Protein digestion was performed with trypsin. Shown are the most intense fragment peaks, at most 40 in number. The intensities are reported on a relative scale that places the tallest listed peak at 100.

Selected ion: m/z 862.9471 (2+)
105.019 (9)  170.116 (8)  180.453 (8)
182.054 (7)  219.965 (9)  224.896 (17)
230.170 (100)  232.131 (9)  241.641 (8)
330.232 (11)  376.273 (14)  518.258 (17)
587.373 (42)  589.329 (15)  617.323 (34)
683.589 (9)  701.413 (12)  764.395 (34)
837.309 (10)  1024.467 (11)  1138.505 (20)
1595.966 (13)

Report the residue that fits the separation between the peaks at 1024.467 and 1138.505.
Delta = 114.038; match: asparagine (N) (residue mass 114.043).

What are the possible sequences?
(tmt)-QC(cam)VFMENPNK(tmt)
Assignment confidence: very strong, 99%
Next best: none

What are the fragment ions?
230.170 is cleaved tag | 330.232 is a1 | 376.273 is y1 | 518.258 is b2 | 587.373 is y3 | 589.329 is a3 | 617.323 is b3 | 701.413 is y4 | 764.395 is b4 | 1024.467 is b6 | 1138.505 is b7

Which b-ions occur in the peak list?
b2, b3, b4, b6 and b7.

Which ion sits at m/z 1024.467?
The ion at m/z 1024.467 is b6, corresponding to the first 6 residues (QCVFME), charge 1+.